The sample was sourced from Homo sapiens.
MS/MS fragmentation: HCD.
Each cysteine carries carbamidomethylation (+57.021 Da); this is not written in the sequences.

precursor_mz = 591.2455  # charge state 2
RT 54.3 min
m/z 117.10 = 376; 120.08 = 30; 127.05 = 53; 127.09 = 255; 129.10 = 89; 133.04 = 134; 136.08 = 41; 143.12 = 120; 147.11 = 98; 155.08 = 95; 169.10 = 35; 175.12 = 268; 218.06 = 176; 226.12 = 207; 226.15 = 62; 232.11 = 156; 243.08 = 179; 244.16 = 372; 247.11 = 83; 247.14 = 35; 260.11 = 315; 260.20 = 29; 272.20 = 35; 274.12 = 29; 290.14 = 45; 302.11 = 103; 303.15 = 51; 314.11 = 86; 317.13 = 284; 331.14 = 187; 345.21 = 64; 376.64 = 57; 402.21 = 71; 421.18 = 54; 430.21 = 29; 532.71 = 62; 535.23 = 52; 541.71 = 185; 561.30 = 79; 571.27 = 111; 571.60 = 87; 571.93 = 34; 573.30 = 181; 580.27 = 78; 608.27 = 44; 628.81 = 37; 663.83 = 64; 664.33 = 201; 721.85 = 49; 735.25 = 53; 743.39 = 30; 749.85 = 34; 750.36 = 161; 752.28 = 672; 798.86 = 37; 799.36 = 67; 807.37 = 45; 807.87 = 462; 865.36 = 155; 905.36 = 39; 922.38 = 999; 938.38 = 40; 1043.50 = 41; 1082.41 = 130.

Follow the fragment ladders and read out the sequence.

Precursor m/z 591.2455, charge 2+, neutral mass 1180.476 Da.

The y series is read from the C-terminus and starts from water plus a proton (19.018):
y1 175.12: +156.10 = R
y2 290.14: +115.02 = D
y3 421.18: +131.04 = M
y4 535.23: +114.05 = N
y6 752.28: +217.05 = a gap consistent with C(+57.02) + G
y7 865.36: +113.08 = L/I
y8 922.38: +57.02 = G
y9 1082.41: +160.03 = C(+57.02)
Going from the last y ion to the whole peptide (MH+): 99.07 = V

b series | from N-terminus | start H+ (1.007):
b2 260.11: +259.10 = a gap consistent with C(+57.02) + V, or M + Q
b3 317.13: +57.02 = G
b4 430.21: +113.08 = L/I

Partial sequence: VCGL<217.05>NMDR. Read L as L or I.

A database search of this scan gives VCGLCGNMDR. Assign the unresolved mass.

C(cam)G weighs 217.052, for the gap of 217.05.
Calculated mass 1180.479 Da; observed 1180.476 Da.

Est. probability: 99%
Annotation: 175.12 -> y1, 290.14 -> y2, 421.18 -> y3, 535.23 -> y4, 752.28 -> y6, 376.64 -> y6^2, 865.36 -> y7, 922.38 -> y8, 1082.41 -> y9, 541.71 -> y9^2, 260.11 -> b2, 317.13 -> b3, 430.21 -> b4, 735.25 -> y6-NH3, 905.36 -> y8-NH3, 532.71 -> y9-H2O^2, 232.11 -> a2, 402.21 -> a4, 218.06 -> int. CG, 331.14 -> int. CGL, 133.04 -> immonium C(cam)